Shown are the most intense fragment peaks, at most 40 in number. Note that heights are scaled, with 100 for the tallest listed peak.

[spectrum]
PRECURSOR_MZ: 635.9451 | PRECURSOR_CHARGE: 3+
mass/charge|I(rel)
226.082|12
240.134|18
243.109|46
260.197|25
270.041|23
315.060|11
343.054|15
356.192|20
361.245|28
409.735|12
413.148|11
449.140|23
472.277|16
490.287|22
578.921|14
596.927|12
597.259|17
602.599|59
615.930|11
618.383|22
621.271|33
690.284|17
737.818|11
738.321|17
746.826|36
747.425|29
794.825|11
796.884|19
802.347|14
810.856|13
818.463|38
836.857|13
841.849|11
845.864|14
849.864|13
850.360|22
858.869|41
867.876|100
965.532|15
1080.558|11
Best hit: TANQLMNDFAEKETLK with an iron(III) ion in place of three protons (+52.911 Da); the site is not settled
Confidence: 0.40
Assignments: {"260.20": "y2", "356.19": "int(NQL)", "361.25": "y3", "409.74": "y7^2", "472.28": "y4-H2O", "490.29": "y4", "618.38": "y5", "747.43": "y6", "818.46": "y7", "965.53": "y8"}

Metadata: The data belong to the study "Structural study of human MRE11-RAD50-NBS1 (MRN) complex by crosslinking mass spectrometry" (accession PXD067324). Sample: Homo sapiens. Peptides were generated by digestion with trypsin. Acquired on Orbitrap Exploris 480. Fragments with a clear isotope pattern were recalculated as singly charged ions.